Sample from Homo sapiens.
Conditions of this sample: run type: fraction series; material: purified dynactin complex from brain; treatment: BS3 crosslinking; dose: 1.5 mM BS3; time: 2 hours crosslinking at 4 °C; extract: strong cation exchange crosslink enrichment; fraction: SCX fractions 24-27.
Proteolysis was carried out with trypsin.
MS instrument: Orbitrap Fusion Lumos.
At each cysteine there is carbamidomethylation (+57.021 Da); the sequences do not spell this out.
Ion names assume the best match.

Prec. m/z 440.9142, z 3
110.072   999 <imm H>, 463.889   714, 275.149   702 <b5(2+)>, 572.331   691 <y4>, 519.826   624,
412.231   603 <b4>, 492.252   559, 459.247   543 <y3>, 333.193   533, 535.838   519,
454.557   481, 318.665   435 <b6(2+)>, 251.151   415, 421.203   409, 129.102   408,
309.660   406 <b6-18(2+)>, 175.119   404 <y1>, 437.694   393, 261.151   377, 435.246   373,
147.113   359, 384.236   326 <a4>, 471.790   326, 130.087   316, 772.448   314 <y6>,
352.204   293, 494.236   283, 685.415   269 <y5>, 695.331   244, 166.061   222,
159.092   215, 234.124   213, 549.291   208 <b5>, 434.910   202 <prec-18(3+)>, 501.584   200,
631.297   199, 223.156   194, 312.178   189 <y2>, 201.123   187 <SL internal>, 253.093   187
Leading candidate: RPSAHSLLFHR
Confidence in the match: 99%
Modified residues: none
Elemental formula: C59H93N21O14
Calculated monoisotopic mass: 1319.7211 Da
Error: -0.2 ppm
Matched intensity: 42%
Bonds covered: 7 of 10
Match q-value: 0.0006
Source protein: Nuclear receptor-binding protein 2 (NRBP2, Q9NSY0)
Residues: 294-304
Neutral mass: 1319.721 Da